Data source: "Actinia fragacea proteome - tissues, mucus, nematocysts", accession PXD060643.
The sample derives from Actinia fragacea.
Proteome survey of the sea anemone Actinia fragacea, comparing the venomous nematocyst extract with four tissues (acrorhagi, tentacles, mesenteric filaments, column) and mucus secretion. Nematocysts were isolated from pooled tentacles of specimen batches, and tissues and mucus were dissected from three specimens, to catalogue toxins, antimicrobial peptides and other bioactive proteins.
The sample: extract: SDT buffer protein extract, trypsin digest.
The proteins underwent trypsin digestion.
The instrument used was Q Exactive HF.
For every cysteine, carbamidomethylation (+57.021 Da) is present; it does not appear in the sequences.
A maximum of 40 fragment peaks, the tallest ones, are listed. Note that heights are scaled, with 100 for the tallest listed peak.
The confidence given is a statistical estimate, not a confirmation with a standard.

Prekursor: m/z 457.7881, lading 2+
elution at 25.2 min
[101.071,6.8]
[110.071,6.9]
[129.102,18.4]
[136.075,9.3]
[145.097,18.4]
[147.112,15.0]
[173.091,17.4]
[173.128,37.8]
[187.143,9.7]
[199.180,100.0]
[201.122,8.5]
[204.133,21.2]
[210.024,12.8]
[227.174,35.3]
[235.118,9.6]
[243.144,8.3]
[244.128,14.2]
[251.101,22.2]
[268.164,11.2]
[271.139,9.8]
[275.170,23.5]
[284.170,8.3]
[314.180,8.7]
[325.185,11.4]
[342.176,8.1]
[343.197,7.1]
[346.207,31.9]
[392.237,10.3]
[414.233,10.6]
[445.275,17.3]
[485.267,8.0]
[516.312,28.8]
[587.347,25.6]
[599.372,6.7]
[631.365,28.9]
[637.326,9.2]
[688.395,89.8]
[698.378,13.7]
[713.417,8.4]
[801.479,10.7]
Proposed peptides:
- LLTAAVAAGK, probability 0.99
Mods: none
Chemical formula: C41H75N11O12
Monoisotopic mass: 913.5597 Da
Mass error: +2.2 ppm
Matched intensity: 64%
Backbone bonds with an ion: 9 of 9
Source protein: Acidic mammalian chitinase-like (LOC116307680, A0A6P8J1N3)
Protein positions: 182-191
Order taken from the database: none
Ions assigned: y1-H2O 129.102, internal TA-CO 145.097, y1 147.112, internal TA 173.091, a2 199.180, y2 204.133, b2 227.174, internal TAA 244.128, y3 275.170, internal TAAV 343.197, y4 346.207, y9-H2O++ 392.237, y5 445.275, y6 516.312, y7 587.347, y8 688.395, y9 801.479